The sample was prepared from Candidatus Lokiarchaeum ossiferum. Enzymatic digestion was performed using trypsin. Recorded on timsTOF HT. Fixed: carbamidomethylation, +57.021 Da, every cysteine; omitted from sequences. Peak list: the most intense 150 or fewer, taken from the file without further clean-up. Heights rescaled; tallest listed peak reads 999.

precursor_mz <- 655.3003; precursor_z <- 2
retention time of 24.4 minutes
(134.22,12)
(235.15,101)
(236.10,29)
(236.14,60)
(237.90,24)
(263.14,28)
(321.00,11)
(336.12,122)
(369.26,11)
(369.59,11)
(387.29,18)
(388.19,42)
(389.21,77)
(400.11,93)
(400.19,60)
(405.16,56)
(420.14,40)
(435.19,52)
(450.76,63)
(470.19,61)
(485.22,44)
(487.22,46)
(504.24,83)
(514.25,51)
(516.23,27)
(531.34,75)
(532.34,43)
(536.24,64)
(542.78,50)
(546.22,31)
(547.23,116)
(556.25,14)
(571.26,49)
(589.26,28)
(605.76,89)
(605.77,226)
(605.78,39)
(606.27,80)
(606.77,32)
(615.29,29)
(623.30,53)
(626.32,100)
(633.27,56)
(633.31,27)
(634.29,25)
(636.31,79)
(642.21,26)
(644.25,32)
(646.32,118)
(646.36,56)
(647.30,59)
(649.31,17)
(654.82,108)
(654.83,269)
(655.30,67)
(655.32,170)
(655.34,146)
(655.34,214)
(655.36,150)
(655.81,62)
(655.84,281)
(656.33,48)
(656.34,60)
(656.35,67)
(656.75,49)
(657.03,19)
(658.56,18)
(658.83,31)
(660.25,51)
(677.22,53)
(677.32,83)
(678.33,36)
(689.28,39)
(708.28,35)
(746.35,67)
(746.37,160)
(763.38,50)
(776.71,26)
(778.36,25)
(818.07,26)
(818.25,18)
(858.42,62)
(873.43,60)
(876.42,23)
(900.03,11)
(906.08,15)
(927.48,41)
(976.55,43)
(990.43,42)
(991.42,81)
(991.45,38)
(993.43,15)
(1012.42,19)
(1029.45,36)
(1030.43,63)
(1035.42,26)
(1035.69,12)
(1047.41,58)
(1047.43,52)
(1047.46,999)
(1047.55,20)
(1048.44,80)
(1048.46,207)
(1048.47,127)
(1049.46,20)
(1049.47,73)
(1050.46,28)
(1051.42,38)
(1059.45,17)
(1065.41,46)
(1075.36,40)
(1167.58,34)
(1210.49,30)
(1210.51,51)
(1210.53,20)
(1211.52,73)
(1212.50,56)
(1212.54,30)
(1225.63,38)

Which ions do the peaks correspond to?
235.15 a2
263.14 b2
336.12 int. YGD
389.21 y3
435.19 b4
487.22 y4-NH3
504.24 y4
546.22 b5-H2O
605.77 y10++
606.27 y10++ isotope
633.27 y5
655.30 prec++
677.32 b6
746.37 y6
990.43 y8
1029.45 y9-H2O
1030.43 y9-NH3
1035.42 b9
1047.46 y9
1048.46 y9 isotope
1049.46 y9 2nd isotope
1210.51 y10
1211.52 y10 isotope

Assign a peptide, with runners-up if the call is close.
VYGDELEDNQK, probability 0.99

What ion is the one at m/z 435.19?
That peak, m/z 435.19, is b4: the first 4 residues (VYGD), charge 1+.

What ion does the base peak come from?
m/z 1047.46 represents y9, namely the last 9 residues (GDELEDNQK), charge 1+.

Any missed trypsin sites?
No missed sites.

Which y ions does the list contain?
y3, y4, y5, y6, y8, y9 and y10.